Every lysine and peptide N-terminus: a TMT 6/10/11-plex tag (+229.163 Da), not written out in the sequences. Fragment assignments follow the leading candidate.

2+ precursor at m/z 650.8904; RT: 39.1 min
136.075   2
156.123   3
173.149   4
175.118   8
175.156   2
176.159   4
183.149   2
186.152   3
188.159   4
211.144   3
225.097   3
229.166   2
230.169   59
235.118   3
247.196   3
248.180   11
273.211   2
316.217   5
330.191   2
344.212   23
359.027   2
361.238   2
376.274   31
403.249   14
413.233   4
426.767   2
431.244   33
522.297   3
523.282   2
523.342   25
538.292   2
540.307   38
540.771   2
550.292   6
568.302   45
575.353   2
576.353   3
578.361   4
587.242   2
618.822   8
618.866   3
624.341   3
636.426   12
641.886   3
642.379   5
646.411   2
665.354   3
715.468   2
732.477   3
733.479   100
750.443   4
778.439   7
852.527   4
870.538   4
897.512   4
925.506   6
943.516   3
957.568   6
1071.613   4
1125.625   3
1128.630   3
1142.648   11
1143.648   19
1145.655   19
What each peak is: 376.274: y1 +K, 523.342: y2 +F, 636.426: y3 +L, 733.479: y4 +P, 870.538: y5 +H, 957.568: y6 +S, 344.212: b1 +N, 431.244: b2 +S, 568.302: b3 +H, 665.354: b4 +P, 778.439: b5 +L, 925.506: b6 +F, 715.468: y4-H2O, 413.233: b2-H2O, 550.292: b3-H2O, 316.217: a1, 403.249: a2, 540.307: a3, 750.443: a5, 897.512: a6, 641.886: parent-H2O++, 642.379: parent-NH3++, 183.149: int. PL-CO, 211.144: int. PL, 225.097: int. SH, 235.118: int. HP, 230.169: intact tag
Match: NSHPLFK
Match probability: 99%
Precursor mass error: -3.3 ppm
Intensity explained: 73%
Observed mass: 1299.766 Da
Order taken from the database: none

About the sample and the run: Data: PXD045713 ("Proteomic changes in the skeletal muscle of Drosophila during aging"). The material is from Drosophila melanogaster. Peptides were generated by digestion with trypsin. Mass spectrometer: Orbitrap Fusion. Fragmentation method: HCD.